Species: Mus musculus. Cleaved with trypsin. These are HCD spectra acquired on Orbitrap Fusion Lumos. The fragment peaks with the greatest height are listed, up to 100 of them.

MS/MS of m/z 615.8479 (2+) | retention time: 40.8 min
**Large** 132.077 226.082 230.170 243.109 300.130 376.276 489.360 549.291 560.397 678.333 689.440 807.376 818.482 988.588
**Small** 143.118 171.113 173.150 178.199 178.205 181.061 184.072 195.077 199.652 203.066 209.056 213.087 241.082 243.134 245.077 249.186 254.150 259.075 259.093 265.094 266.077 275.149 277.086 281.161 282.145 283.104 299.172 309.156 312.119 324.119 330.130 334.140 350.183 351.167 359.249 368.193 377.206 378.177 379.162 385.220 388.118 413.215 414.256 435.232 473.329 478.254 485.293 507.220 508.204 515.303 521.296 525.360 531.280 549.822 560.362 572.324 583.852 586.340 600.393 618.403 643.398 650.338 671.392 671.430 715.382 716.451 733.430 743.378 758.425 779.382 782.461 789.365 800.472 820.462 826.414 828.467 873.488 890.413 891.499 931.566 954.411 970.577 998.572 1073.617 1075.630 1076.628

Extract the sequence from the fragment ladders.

The precursor is at m/z 615.8479, its charge is 2+, and its neutral mass is 1229.681 Da.

y series, C-terminal residue first, counted from water plus a proton (19.018):
y1 376.276: +357.258 = K(+229.16)
y2 489.360: +113.084 = L/I
y3 560.397: +71.037 = A
y4 689.440: +129.043 = E
y5 818.482: +129.042 = E
y6 931.566: +113.084 = L/I
y7 988.588: +57.022 = G
What remains between the final y ion and the whole peptide (MH+)? 242.10 = a mass that would fit N + Q

Start at 1.007 (a proton) and follow the b series from the N-terminus:
b2 243.109: +242.102 = a mass that would fit N + Q
b3 300.130: +57.021 = G
b4 413.215: +113.085 = L/I

Result: {242.102}GLEEALK(tmt), incomplete where a mass is shown. L is written for L/I.

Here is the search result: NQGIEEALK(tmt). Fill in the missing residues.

- NQ: calculated 242.102, observed 242.102
Whole peptide: calculated 1229.682 Da, measured 1229.681.

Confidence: 99%
Assignments:
376.276,y1+ +K(tmt)
489.360,y2+ +L
560.397,y3+ +A
689.440,y4+ +E
818.482,y5+ +E
931.566,y6+ +I
988.588,y7+ +G
243.109,b2+ +NQ
300.130,b3+ +G
413.215,b4+ +I
359.249,y1-NH3+
671.430,y4-H2O+
800.472,y5-H2O+
970.577,y7-H2O+
549.822,y8-H2O++
226.082,b2-NH3+
283.104,b3-NH3+
385.220,a4+
143.118,internal GI-CO
171.113,internal GI
241.082,internal EE-H2O
243.134,internal IE
259.093,internal EE
299.172,internal QGI
312.119,internal EEA-H2O
330.130,internal EEA
230.170,whole tag